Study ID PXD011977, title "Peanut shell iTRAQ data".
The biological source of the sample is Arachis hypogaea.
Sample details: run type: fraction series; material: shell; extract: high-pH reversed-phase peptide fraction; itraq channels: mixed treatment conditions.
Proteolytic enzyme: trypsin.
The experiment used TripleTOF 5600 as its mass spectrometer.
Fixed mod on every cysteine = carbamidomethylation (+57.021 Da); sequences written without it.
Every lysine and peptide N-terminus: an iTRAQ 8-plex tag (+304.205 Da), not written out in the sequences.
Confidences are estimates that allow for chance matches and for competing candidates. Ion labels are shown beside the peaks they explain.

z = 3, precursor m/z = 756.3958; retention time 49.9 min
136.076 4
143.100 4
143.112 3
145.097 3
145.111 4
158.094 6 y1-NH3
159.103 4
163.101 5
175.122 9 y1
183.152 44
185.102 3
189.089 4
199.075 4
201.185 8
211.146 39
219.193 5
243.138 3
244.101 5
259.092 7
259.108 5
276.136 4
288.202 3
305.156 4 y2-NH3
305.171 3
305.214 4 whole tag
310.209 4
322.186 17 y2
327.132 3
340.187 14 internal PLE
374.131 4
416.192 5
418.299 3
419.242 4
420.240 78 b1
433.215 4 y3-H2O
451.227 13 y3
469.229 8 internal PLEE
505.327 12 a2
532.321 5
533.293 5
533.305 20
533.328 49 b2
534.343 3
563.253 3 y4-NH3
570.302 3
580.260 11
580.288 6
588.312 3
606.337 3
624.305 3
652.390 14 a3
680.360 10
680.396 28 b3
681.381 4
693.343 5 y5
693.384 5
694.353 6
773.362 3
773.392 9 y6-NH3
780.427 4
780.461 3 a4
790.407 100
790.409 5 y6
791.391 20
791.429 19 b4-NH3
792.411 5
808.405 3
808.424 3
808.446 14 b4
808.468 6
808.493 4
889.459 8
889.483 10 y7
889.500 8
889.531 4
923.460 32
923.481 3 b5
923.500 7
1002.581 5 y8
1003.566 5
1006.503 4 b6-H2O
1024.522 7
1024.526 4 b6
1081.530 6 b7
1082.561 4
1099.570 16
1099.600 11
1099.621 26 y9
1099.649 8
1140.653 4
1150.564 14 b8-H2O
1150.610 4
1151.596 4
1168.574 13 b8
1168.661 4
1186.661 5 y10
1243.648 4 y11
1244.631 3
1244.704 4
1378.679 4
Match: DLFQDTGSPLVPLEEFR (99%)
Modified residues: only the fixed ones
Intensity explained: 42%
Backbone bonds with an ion: 15 of 16
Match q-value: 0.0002
From protein: UspA domain-containing protein (Ahy_A07g032222, A0A445C6I5)
Taxon: Arachis hypogaea
Neutral mass: 2266.166 Da